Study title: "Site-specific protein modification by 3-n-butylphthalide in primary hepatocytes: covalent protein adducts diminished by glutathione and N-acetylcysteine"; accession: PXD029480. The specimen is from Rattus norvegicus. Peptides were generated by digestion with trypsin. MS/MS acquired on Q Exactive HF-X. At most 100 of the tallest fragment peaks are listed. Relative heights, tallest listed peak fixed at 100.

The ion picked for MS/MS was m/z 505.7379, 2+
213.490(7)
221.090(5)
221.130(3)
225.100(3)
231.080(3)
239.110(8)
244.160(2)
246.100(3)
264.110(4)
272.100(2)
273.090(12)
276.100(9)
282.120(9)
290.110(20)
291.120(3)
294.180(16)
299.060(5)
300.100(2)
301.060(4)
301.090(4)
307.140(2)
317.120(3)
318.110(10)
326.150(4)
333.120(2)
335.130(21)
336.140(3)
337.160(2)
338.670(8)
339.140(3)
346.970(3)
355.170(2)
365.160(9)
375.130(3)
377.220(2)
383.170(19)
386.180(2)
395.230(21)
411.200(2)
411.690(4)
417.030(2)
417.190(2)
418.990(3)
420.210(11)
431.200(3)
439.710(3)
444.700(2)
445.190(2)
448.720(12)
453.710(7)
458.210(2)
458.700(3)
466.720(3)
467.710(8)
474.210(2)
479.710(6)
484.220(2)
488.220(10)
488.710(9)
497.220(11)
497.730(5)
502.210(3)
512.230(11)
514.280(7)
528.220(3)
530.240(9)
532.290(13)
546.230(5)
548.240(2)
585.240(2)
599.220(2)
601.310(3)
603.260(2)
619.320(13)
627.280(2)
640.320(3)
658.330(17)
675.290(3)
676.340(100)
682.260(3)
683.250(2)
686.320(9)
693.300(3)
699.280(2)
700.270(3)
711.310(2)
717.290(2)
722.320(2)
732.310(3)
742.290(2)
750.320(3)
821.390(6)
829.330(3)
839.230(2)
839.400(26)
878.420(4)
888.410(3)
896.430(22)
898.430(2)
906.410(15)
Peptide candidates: {"NGYGSHTFK": "99%"}
Mods: none | Elemental formula: C45H63N13O14 | Precursor mass error: -0.5 ppm | Bond coverage: 7 of 8 | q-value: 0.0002 | Observed mass: 1009.461 Da | Stretches of unproven order: F8-K9
Peak annotations:
| m/z | ion |
|---|---|
| 294.180 | y_2 |
| 395.230 | y_3 |
| 532.290 | y_4 |
| 619.320 | y_5 |
| 676.340 | y_6 |
| 338.670 | y_6^2 |
| 839.400 | y_7 |
| 420.210 | y_7^2 |
| 896.430 | y_8 |
| 448.720 | y_8^2 |
| 335.130 | b_3 |
| 717.290 | b_7 |
| 377.220 | y_3-18 |
| 514.280 | y_4-18 |
| 601.310 | y_5-18 |
| 658.330 | y_6-18 |
| 821.390 | y_7-18 |
| 411.200 | y_7-18^2 |
| 411.690 | y_7-17^2 |
| 878.420 | y_8-18 |
| 439.710 | y_8-18^2 |
| 317.120 | b_3-18 |
| 318.110 | b_3-17 |
| 375.130 | b_4-17 |
| 599.220 | b_6-17 |
| 699.280 | b_7-18 |
| 700.270 | b_7-17 |
| 307.140 | a_3 |
| 497.220 | precursor-17^2 |
| 221.090 | int. GY |
| 225.100 | int. SH |
| 264.110 | int. GSH-18 |
| 282.120 | int. GSH |
| 383.170 | int. GSHT |
| 386.180 | int. HTF |